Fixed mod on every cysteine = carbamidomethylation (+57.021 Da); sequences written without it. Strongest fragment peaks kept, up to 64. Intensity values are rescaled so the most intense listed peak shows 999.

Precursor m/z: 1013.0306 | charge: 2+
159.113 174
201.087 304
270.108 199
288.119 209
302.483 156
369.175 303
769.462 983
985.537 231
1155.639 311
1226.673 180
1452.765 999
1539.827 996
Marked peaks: y7 at 769.46, y9 +TD at 985.54, y11 +GI at 1155.64, y12 +A at 1226.67, y14 +PE at 1452.77, y15 +S at 1539.83, b2 +AE at 201.09, b3 +S at 288.12, b3-H2O at 270.11, b4-H2O at 369.18
Peptide call: AESVVSPEAGITDPVVAVER (0.90)
Precursor mass error: +2.0 ppm | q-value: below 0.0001 | Observed mass: 2024.047 Da | Order taken from the database: A1-E2, P7-E8, G10-I11, T12-D13, P14-R20

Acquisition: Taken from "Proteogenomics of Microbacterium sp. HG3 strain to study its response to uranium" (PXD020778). The biological source of the sample is Microbacterium sp. Sample details: strain: HG3. The peptides come from proteins digested with trypsin. Recorded on Q Exactive HF.